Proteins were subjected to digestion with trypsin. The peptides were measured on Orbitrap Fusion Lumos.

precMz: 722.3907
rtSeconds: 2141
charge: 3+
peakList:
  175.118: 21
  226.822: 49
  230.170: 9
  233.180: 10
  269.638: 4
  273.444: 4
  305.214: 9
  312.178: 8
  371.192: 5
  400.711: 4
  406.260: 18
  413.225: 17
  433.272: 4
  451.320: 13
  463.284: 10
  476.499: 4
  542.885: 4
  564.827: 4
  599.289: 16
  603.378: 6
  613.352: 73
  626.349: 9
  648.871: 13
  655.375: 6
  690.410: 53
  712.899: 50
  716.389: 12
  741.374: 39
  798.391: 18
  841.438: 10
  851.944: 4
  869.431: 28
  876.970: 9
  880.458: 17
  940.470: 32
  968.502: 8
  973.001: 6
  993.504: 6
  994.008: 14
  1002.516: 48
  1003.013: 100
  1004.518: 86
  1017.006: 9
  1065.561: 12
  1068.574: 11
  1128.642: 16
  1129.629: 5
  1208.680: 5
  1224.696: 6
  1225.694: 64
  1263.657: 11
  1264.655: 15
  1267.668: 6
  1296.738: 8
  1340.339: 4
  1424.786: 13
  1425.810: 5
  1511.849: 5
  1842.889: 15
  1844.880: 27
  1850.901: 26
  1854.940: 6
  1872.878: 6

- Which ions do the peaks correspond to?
  y1 175.12 | y2 312.18 | y3 413.23 | y5 599.29 | y7 1128.64 | y7^2+ 564.83 | y8 1225.69 | y8^2+ 613.35 | y9 1296.74 | y9^2+ 648.87 | y11 1424.79 | y11^2+ 712.90 | y13^2+ 851.94 | y14^2+ 880.46 | b1 406.26 | b2 463.28 | b3 626.35 | b4 741.37 | b5 798.39 | b6 869.43 | b7 940.47 | b12^2+ 876.97 | a6 841.44 | parent-H2O^3+ 716.39 | whole tag 305.21

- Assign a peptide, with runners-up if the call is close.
  [+304.2071]-TGYDGAAPPK[+304.2071]GETHR - 99%

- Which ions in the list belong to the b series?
  b1, b2, b3, b4, b5, b6, b7 and b12.

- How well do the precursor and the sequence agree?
  Theory gives m/z 722.3913; the error is then -0.9 ppm.

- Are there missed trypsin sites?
  missed=1; after K10.

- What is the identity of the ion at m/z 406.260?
  m/z 406.260 is due to b1, that is, the first residue (T), charge 1+.